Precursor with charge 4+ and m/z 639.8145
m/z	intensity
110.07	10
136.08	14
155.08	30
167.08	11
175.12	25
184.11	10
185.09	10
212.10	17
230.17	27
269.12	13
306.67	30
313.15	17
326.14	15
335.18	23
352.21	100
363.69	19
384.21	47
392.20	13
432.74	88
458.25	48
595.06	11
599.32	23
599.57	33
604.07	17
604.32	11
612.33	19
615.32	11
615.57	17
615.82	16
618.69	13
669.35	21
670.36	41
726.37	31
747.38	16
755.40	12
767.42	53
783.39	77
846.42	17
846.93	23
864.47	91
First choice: (tmt)-GGGGPGGGGPGGGGASGGPSQPPGGGGPGIR
Confidence: probable, 90%
Modified residues: a TMT 6/10/11-plex tag on the N-terminus | Calculated monoisotopic mass: 2555.2428 Da | Mass error: -5.4 ppm | Intensity explained: 62% | Backbone bonds with an ion: 9 of 30 | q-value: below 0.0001 | Source protein: Far upstream element-binding protein 2 (Khsrp, Q3U0V1) | Position in protein: 41-71 | Protein's organism: Mus musculus | Measured neutral mass: 2555.229 Da
Ion assignments: 175.12 y1; 670.36 y8; 767.42 y9; 384.21 y9^2+; 864.47 y10; 432.74 y10^2+; 458.25 b4; 612.33 b6; 669.35 b7; 726.37 b8; 783.39 b9; 755.40 a9; 155.08 internal GP; 167.08 internal PS-18; 185.09 internal PS; 212.10 internal GGP; 269.12 internal GGGP; 313.15 internal PSQ; 326.14 internal PGGGG; 230.17 cleaved tag

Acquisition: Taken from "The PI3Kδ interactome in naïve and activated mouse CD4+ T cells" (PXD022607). Species of origin: Mus musculus. Sample conditions: material: CD4+ T cell blasts; extract: streptavidin affinity purification; mixed: p110δ-AviTag vs control pull-down, unstimulated vs TCR-stimulated. Proteolysis: trypsin. Instrument: Q Exactive Plus; fragmentation: HCD.